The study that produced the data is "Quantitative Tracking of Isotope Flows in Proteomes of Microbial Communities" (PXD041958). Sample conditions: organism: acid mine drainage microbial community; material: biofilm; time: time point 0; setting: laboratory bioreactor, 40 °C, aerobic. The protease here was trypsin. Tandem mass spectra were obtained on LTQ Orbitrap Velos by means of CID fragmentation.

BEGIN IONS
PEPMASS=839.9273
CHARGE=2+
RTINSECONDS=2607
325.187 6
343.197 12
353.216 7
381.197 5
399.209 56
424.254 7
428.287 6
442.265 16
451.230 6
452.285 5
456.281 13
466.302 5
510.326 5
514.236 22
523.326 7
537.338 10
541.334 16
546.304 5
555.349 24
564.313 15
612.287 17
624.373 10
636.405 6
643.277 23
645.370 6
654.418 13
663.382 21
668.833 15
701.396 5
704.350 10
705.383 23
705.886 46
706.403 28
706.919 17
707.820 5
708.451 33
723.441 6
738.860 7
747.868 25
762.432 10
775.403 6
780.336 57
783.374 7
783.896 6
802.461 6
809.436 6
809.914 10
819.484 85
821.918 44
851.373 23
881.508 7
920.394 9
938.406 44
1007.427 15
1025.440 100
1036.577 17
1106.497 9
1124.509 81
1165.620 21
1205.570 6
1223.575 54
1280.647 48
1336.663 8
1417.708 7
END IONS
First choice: IASAIVVSSAHQ[Deamidated]DHSR
Match confidence: 0.99
Theoretical neutral mass: 1677.8434 Da
Precursor mass error: -2.0 ppm
Intensity explained: 63%
Neutral mass: 1677.840 Da
Residues whose order the peaks leave open: I1-A2, S15-R16
Annotated peaks:
| m/z | ion |
|---|---|
| 325.187 | b(4)-H2O |
| 343.197 | b(4) |
| 381.197 | y(3)-H2O |
| 399.209 | y(3) |
| 428.287 | a(5) |
| 456.281 | b(5) |
| 514.236 | y(4) |
| 537.338 | b(6)-H2O |
| 555.349 | b(6) |
| 612.287 | y(11)++ |
| 636.405 | b(7)-H2O |
| 643.277 | y(5) |
| 654.418 | b(7) |
| 668.833 | y(12)++ |
| 704.350 | y(13)++ |
| 723.441 | b(8)-H2O |
| 738.860 | y(14)-H2O++ |
| 747.868 | y(14)++ |
| 780.336 | y(6) |
| 851.373 | y(7) |
| 881.508 | b(10)-H2O |
| 920.394 | y(8)-H2O |
| 938.406 | y(8) |
| 1007.427 | y(9)-H2O |
| 1025.440 | y(9) |
| 1036.577 | b(11) |
| 1106.497 | y(10)-H2O |
| 1124.509 | y(10) |
| 1165.620 | b(12) |
| 1205.570 | y(11)-H2O |
| 1223.575 | y(11) |
| 1280.647 | b(13) |
| 1336.663 | y(12) |
| 1417.708 | b(14) |